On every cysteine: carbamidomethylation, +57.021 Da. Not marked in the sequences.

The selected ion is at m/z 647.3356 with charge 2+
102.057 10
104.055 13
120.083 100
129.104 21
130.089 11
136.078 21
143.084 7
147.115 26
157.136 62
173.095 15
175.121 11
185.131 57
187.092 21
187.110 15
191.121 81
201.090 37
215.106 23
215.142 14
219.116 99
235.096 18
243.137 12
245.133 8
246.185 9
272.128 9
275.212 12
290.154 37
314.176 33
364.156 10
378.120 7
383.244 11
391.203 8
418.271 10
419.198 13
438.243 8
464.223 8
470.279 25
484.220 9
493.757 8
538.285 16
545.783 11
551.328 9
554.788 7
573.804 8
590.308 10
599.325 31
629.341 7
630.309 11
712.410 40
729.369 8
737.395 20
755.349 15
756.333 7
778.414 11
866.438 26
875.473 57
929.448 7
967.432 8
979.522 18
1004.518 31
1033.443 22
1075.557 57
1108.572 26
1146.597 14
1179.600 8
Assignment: FAAEYLESHVK
Probability correct: 0.99
Modified residues: none
Matched intensity: 61%
Bond coverage: 10 of 10
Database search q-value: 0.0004
Explained peaks: immonium F (120.08); b2 (219.12); a2 (191.12); y9 (1075.56); y7 (875.47); y6 (712.41); b3 (290.15); internal-AE (201.09); y8 (1004.52); y5 (599.33); y1 (147.12); y4 (470.28); y1-H2O (129.10); immonium Y (136.08); y9²⁺ (538.29); internal-AE-CO (173.10); internal-LE-CO (215.14); y10 (1146.60); b4 (419.20); internal-LE (243.14); y3 (383.24); y1-NH3 (130.09); internal-AEY (364.16); immonium E (102.06); internal-AAE (272.13); y2 (246.19); y10²⁺ (573.80); a4 (391.20); y8-H2O²⁺ (493.76); y7²⁺ (438.24); internal-AA (143.08)
Probable co-eluting peptide: MMDYYQGMEK [z=2] - b3 (378.12); y4 (464.22); y6 (755.35); y8 (1033.44)

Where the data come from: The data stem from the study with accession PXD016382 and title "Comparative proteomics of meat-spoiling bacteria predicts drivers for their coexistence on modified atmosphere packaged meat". Experimental condition: material: bacterial cells; medium: meat simulation medium; time: exponential growth phase. Digest: trypsin. Data were collected with HCD fragmentation on Q Exactive HF-X.